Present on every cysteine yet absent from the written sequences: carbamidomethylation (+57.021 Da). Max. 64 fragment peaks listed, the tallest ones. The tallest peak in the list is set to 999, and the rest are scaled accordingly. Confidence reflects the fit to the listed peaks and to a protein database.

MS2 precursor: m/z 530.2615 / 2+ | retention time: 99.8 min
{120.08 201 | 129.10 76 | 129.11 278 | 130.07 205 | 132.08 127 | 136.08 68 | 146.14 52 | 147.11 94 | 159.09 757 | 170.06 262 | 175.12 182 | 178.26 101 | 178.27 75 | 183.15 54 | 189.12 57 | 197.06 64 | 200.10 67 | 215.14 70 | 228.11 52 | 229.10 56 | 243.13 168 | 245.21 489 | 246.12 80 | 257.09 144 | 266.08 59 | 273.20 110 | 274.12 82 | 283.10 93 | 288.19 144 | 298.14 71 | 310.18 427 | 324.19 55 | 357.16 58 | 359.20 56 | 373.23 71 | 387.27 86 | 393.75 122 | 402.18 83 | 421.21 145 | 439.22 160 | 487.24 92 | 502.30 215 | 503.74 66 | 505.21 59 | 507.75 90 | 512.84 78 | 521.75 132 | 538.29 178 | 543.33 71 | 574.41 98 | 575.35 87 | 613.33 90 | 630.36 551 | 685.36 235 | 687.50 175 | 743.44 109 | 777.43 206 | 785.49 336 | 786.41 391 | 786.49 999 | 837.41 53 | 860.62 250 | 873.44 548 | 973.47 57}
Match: WSTFVEYK
ID confidence: 99%
Modified residues: none
Elemental formula: C52H70N10O14
Mass error: +1.1 ppm
Bond coverage: 7 of 7
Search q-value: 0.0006
Protein: Lipid A oxidase (Involved in formation of 2-aminogluconate) protein (lpxQ, Q2KC13)
Position in protein: 184-191
Organism: Rhizobium etli
Precursor neutral mass: 1058.508 Da
Ion assignments: 147.11 is y1; 310.18 is y2; 439.22 is y3; 538.29 is y4; 685.36 is y5; 786.41 is y6; 873.44 is y7; 274.12 is b2; 129.10 is y1-H2O; 421.21 is y3-H2O; 357.16 is b3-H2O; 246.12 is a2; 521.75 is precursor-NH3 2+; 120.08 is F immonium; 136.08 is Y immonium; 159.09 is W immonium

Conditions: Sample source (organism): Rhizobium etli CFN 42. Comparative proteomics of Rhizobium etli CFN42 grown free-living for 6 h in ammonium-succinate minimal medium versus bacteroids isolated from Phaseolus vulgaris nodules at 18 days post-inoculation. Protein profiles were used to identify condition-specific isoenzymes and to infer transcriptional regulatory networks for each state. Cells lysed in urea/CHAPS, reduced, alkylated with IAA, ethanol-precipitated, lysines chemically acetylated, trypsin-digested, SDC removed; nano-LC-MS/MS on Orbitrap, MaxQuant label-free identification. Sample details: strain: CFN42; material: free-living cells; setting: free-living culture; time: 6 h growth; medium: minimal medium with ammonium chloride and succinate. Enzymatic digestion was performed using trypsin. Data were collected with HCD fragmentation on LTQ.